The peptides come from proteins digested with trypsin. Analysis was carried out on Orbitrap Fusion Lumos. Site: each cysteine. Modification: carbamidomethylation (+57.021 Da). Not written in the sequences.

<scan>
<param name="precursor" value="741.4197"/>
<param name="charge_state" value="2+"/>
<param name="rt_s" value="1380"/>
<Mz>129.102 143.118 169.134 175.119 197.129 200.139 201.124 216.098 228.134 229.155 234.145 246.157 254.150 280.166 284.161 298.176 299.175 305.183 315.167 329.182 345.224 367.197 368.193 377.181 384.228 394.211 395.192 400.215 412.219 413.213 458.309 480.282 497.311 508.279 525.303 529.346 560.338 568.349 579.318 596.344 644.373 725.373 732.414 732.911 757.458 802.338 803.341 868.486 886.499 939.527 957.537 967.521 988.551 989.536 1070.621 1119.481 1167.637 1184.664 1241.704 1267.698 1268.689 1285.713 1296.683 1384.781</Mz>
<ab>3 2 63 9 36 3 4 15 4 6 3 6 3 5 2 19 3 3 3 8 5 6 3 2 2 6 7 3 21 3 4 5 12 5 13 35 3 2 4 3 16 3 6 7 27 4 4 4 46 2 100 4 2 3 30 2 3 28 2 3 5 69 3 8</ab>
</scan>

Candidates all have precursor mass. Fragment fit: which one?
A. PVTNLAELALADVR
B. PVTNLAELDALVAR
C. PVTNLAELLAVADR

PVTNLAELDALVAR (B).

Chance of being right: 0.99
Peak identities:
  957.537 y9
  1285.713 y12
  169.134 a2
  886.499 y8
  197.129 b2
  529.346 y5
  1070.621 y10
  1184.664 y11
  757.458 y7
  412.219 b4
  298.176 b3
  644.373 y6
  216.098 internal TN
  525.303 b5
  497.311 a5
  175.119 y1
  1384.781 y13
  329.182 internal TNL
  395.192 b4-NH3
  732.911 prec-NH3++
  394.211 b4-H2O
  732.414 prec-H2O++
  246.157 y2
  508.279 b5-NH3
  1268.689 y12-NH3
  280.166 b3-H2O
  345.224 y3
  201.124 internal VT
  228.134 internal NL
  868.486 y8-H2O
  579.318 b6-NH3
  458.309 y4
  200.139 internal NL-CO
  1167.637 y11-NH3
  596.344 b6
  1267.698 y12-H2O
  315.167 internal VTN
  939.527 y9-H2O
  568.349 a6